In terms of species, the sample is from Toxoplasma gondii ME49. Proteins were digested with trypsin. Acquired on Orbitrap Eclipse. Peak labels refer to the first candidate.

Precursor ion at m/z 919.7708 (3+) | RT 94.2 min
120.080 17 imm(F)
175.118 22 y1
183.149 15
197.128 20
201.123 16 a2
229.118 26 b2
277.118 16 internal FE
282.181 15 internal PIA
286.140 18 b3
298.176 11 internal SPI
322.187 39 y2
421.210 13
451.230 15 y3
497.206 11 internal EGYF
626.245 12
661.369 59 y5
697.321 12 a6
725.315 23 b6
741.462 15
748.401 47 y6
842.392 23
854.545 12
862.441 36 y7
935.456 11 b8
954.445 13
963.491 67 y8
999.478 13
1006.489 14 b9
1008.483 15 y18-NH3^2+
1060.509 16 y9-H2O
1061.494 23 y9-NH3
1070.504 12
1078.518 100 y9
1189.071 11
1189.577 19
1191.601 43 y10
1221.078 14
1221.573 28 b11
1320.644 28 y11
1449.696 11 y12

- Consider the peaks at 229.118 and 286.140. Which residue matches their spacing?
  The spacing comes out at 57.022. That corresponds to glycine (G), residue mass 57.021.

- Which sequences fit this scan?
  VEGYFEPIATNSEEIDTNSPIEFR (prob. 0.99)

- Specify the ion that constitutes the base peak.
  What appears at m/z 1078.518 is y9, namely the last 9 residues (DTNSPIEFR), charge 1+.

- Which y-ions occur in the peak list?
  y1, y2, y3, y5, y6, y7, y8, y9, y10, y11 and y12.

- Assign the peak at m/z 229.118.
  m/z 229.118 is b2: the first 2 residues (VE), charge 1+.